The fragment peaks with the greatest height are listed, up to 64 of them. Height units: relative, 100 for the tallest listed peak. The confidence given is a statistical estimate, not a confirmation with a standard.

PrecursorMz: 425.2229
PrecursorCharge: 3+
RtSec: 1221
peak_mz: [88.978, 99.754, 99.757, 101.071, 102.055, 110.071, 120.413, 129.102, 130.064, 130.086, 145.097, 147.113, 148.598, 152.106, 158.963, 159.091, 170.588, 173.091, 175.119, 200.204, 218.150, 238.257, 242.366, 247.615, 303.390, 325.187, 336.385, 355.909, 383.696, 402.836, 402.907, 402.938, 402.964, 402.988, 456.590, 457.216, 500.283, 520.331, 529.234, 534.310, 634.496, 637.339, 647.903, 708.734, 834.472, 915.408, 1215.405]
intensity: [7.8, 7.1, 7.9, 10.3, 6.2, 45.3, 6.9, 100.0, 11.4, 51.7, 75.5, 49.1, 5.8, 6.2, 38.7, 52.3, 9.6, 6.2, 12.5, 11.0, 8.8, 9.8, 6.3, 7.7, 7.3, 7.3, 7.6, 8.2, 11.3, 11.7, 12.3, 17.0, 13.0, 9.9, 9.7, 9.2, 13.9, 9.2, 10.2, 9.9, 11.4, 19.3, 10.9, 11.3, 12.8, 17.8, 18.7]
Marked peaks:
y1 +K: 147.113
b4: 500.283
b5 +H: 637.339
b6++ +E: 383.696
b7++ +M(+15.99): 457.216
y1-H2O: 129.102
y1-NH3: 130.086
imm. E: 102.055
imm. H: 110.071
Plausible peptides: {"LRETHEM(+15.99)LTK": "99%"}
Monoisotopic mass: 1272.6496 Da
Mass error: -2.2 ppm
Explained intensity: 37%
Bond coverage: 5 of 9
Source protein: Snf7-related (G4VK88)
Protein positions: 25-34
Neutral mass: 1272.647 Da
Residues whose order the peaks leave open: L1-T4, L8-T9

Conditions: This sample is of Schistosoma mansoni origin. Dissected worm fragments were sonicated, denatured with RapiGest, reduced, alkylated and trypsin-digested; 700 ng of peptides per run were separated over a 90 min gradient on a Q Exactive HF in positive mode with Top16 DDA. The proteins were cleaved with trypsin. Acquisition instrument: Q Exactive HF.